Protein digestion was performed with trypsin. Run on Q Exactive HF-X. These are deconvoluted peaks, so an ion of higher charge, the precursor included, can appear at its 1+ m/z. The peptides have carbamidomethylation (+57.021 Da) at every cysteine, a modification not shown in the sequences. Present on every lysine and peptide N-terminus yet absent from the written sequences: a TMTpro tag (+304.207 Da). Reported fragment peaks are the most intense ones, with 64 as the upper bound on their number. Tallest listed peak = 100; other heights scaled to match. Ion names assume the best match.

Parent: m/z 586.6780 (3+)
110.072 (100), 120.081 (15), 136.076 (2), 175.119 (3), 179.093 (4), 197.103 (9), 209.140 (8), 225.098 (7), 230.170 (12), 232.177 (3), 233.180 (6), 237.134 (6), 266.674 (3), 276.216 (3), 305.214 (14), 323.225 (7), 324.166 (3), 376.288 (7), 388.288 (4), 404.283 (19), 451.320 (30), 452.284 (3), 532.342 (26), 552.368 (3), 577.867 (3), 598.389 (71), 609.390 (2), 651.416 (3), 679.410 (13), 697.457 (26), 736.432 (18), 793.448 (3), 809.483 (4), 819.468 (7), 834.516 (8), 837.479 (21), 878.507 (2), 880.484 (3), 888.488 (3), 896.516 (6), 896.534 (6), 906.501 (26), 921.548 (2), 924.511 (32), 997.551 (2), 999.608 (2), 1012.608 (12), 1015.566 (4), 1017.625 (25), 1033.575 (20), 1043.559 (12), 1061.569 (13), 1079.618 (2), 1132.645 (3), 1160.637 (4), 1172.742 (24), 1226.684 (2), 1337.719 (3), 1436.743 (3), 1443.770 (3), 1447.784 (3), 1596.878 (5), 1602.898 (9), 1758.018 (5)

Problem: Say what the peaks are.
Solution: Imm-H at 110.072, Imm-F at 120.081, internal SH-CO at 197.103, internal HV-CO at 209.140, internal SH at 225.098, internal HV at 237.134, tag ion at 305.214, internal SHV at 324.166, a1 at 376.288, b1 at 404.283, y1 at 451.320, b2 at 532.342, y2 at 598.389, a3 at 651.416, b3 at 679.410, y3 at 697.457, b4 at 736.432, a5 at 809.483, b5-H2O at 819.468, y4 at 834.516, b5 at 837.479, a6 at 896.516, b6-H2O at 906.501, y5 at 921.548, b6 at 924.511, a7 at 1033.575, b7-H2O at 1043.559, b7 at 1061.569, y7 at 1079.618, a8 at 1132.645, b8 at 1160.637, y8 at 1226.684, y9-NH3 at 1337.719, precursor at 1758.018

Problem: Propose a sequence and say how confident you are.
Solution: VQFGTSHVFK
Est. probability: 0.99